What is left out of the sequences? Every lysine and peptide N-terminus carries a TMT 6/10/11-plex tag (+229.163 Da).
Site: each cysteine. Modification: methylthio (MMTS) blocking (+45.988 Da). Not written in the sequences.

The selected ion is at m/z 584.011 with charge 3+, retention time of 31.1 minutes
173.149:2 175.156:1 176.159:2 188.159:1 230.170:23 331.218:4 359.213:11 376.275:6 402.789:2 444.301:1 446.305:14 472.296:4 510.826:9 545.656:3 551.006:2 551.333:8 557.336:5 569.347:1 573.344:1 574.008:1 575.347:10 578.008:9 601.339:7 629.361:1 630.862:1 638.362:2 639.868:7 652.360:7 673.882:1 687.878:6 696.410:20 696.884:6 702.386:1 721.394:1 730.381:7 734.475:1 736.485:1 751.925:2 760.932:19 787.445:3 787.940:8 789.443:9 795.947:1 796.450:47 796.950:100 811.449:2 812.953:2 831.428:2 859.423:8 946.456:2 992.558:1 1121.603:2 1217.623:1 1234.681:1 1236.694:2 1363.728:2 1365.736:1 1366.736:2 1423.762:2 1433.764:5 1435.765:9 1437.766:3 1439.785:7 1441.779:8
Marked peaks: tag ion 230.170; a1 331.218; b1 359.213; y1 376.275; y3^2+ 402.789; a2 444.301; y4^2+ 446.305; b2 472.296; y5^2+ 510.826; a3 573.344; y6^2+ 575.347; prec-H2O^3+ 578.008; b3 601.339; y7-H2O^2+ 630.862; y7^2+ 639.868; b7^2+ 652.360; b8^2+ 687.878; y8^2+ 696.410; a4 702.386; b4 730.381; a5 831.428; b5 859.423; b6 946.456
Candidates: {"Q(deam)LEEESKAK": "confident"}
Elemental formula: C68[13C]12H135N14[15N]3O25; Monoisotopic mass: 1749.0129 Da; Intensity explained: 37%; Bond coverage: 8 of 8; Measured neutral mass: 1749.011 Da; Order taken from the database: none

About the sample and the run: The material is from Mus musculus. Proteolytic enzyme: trypsin. MS instrument: Orbitrap Fusion Lumos.